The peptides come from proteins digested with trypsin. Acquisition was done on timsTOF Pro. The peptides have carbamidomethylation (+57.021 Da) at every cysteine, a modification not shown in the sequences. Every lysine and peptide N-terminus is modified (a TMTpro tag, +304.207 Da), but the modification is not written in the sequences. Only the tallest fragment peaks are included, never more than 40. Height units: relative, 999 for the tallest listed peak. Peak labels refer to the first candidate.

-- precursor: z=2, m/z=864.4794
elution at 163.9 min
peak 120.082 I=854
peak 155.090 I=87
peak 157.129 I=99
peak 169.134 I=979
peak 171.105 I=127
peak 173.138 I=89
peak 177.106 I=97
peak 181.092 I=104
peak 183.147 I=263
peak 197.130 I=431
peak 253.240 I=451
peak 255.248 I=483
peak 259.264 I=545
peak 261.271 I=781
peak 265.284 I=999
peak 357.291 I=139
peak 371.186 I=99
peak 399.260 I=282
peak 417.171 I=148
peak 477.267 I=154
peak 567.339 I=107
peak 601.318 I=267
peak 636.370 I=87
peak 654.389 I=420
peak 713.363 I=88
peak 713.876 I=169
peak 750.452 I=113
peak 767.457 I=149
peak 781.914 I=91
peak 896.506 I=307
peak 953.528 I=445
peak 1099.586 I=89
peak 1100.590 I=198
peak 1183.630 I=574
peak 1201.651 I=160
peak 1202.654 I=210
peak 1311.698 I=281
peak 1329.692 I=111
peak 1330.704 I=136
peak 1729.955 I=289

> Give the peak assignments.
m/z 120.082: imm. F
m/z 399.260: y4
m/z 567.339: b2
m/z 636.370: b3-H2O
m/z 654.389: b3
m/z 767.457: b4
m/z 896.506: b5
m/z 953.528: b6
m/z 1100.590: b7
m/z 1183.630: b8-H2O
m/z 1201.651: b8
m/z 1202.654: b8 iso1
m/z 1311.698: b9-H2O
m/z 1329.692: b9
m/z 1330.704: b9 iso1

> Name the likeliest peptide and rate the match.
YVSLEGFTQPVAI
Certainty: 0.99
Next best: none

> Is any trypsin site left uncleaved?
Missed cleavages: none.